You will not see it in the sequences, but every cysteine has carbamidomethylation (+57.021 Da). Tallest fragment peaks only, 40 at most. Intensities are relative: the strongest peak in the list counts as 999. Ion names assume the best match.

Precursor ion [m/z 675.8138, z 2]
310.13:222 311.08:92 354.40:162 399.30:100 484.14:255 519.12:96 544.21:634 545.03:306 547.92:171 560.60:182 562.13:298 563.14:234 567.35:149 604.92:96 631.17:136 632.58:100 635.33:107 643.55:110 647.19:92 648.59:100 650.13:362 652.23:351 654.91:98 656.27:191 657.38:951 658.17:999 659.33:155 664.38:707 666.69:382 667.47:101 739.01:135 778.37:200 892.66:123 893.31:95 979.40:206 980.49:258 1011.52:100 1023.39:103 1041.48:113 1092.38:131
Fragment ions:
ion	m/z
y2	310.13
y4	567.35
y5	664.38
precursor-H2O++	666.69
y6	778.37
y7	892.66
y8	979.40
b9-H2O	1023.39
b9	1041.48
y9	1092.38
First choice: EEISNNPQEYK
Confidence in the match: 0.99
Modifications: none
Precursor error: +2.3 ppm
Intensity explained: 25%
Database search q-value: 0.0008
Observed mass: 1349.613 Da
Order not shown by the fragments: Q8-E9, Y10-K11

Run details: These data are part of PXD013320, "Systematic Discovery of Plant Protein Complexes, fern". Species: Ceratopteris richardii. Conditions of this sample: run type: fraction series; material: frond extract; extract: native extract, size exclusion chromatography. Digest: trypsin. The mass spectrometer used for acquisition was Orbitrap Fusion. Low-resolution MS/MS; allow 0.5 m/z on fragment masses.